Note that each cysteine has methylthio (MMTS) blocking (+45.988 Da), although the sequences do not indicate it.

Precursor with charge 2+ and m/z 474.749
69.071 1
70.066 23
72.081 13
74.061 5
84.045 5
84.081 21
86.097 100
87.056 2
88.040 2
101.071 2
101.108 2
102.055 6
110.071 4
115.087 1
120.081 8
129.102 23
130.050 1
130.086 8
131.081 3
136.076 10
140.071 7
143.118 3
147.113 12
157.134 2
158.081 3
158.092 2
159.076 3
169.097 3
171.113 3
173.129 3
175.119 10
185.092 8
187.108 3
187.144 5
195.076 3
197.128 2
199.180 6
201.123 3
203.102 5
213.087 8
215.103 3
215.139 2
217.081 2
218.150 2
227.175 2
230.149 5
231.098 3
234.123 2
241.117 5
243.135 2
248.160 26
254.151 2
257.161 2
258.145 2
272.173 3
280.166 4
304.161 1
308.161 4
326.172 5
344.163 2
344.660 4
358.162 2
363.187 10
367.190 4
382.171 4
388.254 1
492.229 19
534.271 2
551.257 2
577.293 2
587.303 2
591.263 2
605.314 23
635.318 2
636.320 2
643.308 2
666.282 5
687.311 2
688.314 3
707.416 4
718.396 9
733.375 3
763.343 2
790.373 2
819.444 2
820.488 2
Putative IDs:
  ETLLEDTK, 0.99
Elemental formula: C40H69N9O17
Theoretical neutral mass: 947.4811 Da
Bonds covered: 7 of 7
Matched peaks:
74.06	imm. T
84.05	imm. E-H2O
84.08	imm. K-NH3
86.10	imm. L/I
88.04	imm. D
101.11	imm. K
102.06	a1
129.10	y1-H2O
130.09	y1-NH3
147.11	y1
187.14	TL-CO internal
197.13	TL-H2O internal
199.18	LL-CO internal
203.10	a2
213.09	b2-H2O
215.14	TL internal
217.08	DT internal
227.18	LL internal
230.15	y2-H2O
231.10	b2
243.14	LE internal
248.16	y2
326.17	b3-H2O
358.16	LED internal
363.19	y3
492.23	y4
587.30	y5-H2O
605.31	y5
718.40	y6
819.44	y7

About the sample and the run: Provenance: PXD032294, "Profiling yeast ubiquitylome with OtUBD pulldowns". The analysed material came from Saccharomyces cerevisiae. Sample details: material: whole cell lysate, affinity pulldown eluate; medium: YPD; time: mid-exponential phase. The digestion used trypsin. Instrument = Q Exactive.